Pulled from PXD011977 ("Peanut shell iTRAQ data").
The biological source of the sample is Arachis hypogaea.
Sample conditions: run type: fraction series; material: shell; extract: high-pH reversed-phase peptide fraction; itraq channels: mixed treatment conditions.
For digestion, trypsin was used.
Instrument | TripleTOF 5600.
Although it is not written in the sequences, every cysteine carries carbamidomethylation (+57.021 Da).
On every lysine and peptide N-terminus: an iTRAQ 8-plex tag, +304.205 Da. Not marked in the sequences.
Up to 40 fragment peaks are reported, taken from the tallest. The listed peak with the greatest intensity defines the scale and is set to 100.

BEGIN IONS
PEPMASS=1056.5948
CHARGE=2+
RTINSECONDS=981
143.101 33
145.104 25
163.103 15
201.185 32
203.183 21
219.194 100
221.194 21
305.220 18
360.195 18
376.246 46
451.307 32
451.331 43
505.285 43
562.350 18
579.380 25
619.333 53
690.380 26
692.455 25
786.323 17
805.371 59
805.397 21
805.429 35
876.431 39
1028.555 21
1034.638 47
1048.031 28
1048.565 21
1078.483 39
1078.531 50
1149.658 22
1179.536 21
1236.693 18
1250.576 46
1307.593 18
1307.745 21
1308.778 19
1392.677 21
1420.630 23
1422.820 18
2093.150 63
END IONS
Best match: AENADASDTAGLLQK, 99%
Error: +20.4 ppm
Matched intensity: 44%
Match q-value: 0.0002
Source protein: RanBD1 domain-containing protein (Ahy_A05g021797, A0A445CYJ3)
Residues whose order the peaks leave open: none
Ion assignments:
451.307  y1
579.380  y2
692.455  y3
1034.638  y7
1149.658  y8
1236.693  y9
1307.745  y10
376.246  b1
505.285  b2
619.333  b3
690.380  b4
805.397  b5
876.431  b6
1078.483  b8
1179.536  b9
1250.576  b10
1307.593  b11
562.350  y2-NH3